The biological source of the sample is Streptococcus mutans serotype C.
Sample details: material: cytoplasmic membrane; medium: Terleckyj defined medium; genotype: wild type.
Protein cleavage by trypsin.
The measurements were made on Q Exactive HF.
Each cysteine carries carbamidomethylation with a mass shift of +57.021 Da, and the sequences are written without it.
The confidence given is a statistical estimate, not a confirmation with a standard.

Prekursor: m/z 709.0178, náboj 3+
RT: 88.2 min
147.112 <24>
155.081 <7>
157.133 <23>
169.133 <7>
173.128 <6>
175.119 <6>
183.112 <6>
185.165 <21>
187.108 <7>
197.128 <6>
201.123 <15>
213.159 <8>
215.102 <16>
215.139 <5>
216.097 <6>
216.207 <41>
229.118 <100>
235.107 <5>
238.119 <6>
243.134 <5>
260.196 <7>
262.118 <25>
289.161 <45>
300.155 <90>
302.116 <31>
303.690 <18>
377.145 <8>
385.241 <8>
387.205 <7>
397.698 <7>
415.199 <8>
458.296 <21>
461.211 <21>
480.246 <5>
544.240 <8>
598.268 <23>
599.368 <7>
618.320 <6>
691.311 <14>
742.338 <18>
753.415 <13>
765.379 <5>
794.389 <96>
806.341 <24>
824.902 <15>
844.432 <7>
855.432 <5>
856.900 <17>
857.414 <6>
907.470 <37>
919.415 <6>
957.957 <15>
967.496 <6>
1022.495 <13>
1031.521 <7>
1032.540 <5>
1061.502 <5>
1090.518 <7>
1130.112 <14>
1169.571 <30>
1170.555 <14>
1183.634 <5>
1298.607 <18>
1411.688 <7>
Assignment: IDAIPGM(ox)IEFDIPVHGDNR
Estimated confidence: 0.99
Monoisotopic mass: 2124.0310 Da
Error: +0.3 ppm
Explained intensity: 59%
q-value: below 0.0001
Stretches of unproven order: I1-D2, P5-M7, P13-V14, G16-D17
Peak labels: 155.081: PG internal, 169.133: PV-CO internal, 175.119: y1, 197.128: PV internal, 201.123: a2, 215.139: IE-CO internal, 229.118: b2, 243.134: IE internal, 289.161: y2, 300.155: b3, 302.116: PGM(ox) internal, 397.698: y7^2, 415.199: IPGM(ox) internal, 461.211: y4, 544.240: PGM(ox)IE internal, 598.268: y5, 691.311: PGM(ox)IEF internal, 794.389: y7, 824.902: y15-CH4SO^2, 856.900: y15^2, 907.470: y8, 1022.495: y9, 1169.571: y10, 1298.607: y11, 1411.688: y12